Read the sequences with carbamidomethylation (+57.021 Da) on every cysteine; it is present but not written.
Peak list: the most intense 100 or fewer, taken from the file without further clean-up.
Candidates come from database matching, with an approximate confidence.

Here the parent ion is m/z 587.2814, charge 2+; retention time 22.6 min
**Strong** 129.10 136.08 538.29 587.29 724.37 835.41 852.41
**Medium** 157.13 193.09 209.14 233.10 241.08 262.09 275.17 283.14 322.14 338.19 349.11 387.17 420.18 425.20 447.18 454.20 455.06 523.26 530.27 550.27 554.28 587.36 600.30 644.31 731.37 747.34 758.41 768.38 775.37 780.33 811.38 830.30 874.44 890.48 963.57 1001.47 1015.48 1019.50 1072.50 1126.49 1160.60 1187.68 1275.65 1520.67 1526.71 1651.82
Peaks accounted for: 136.08 Y immonium, 322.14 b3, 538.29 y4, 724.37 y6, 835.41 y7-NH3, 852.41 y7, 1015.48 y8, 1072.50 y9
Sequence: TGYQGELSYR, probability 99%
Theoretical neutral mass: 1172.5462 Da
Error: +1.7 ppm
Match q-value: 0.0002
Stretches of unproven order: G5-E6, L7-R10

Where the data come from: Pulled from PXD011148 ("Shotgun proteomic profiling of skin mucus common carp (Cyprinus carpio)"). The sample was taken from Cyprinus carpio. The proteins underwent trypsin digestion. What were the spectra measured on? TripleTOF 5600.